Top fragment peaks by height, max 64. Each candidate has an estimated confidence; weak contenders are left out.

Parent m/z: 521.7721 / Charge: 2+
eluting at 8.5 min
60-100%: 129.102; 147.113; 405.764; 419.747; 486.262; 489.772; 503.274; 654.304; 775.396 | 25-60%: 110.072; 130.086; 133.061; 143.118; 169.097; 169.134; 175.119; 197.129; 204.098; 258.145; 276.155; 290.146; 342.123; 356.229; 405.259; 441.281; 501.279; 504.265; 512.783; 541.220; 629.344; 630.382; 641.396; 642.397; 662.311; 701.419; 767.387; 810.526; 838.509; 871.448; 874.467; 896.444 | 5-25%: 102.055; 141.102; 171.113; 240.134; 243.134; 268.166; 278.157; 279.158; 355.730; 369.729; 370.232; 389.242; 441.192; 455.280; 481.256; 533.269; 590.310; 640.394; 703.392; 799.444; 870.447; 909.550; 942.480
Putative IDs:
1. M[+15.9949]GHAGAIIEK - 0.99
Modifications: oxidation on M1 | Mass error: +1.9 ppm | Explained intensity: 33% | Backbone bonds with an ion: 7 of 9 | Protein match: Succinate--CoA ligase [ADP-forming] subunit alpha (sucD, Q6LYN5) | Precursor neutral mass: 1041.530 Da
Peak labels:
y(1): 147.113
y(2): 276.155
y(3): 389.242
y(6): 630.382
y(7): 701.419
y(8)(2+): 419.747
b(3): 342.123
b(6): 541.220
b(7): 654.304
b(8): 767.387
y(1)-18: 129.102
y(1)-17: 130.086
y(2)-18: 258.145
b(8)-64: 703.392
precursor-64(2+): 489.772
imm E: 102.055
imm H: 110.072
Another precursor seems to contribute: APVLEKDDR, charge 2, m/z 521.78; its peaks: b(2) 169.097, y(1) 175.119, b(3) 268.166, y(2) 290.146, y(4) 533.269, y(5) 662.311, y(6) 775.396, y(7) 874.467

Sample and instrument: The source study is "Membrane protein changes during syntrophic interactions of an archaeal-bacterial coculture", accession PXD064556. The study covers Nitratidesulfovibrio vulgaris str. Hildenborough and Methanococcus maripaludis S2. Experimental condition: treatment: monoculture; material: whole cells; medium: CCMA medium, anaerobic, 37 °C; time: stationary phase. Enzyme used for proteolysis: trypsin. Note that the data were acquired on Orbitrap Exploris 480 with HCD fragmentation.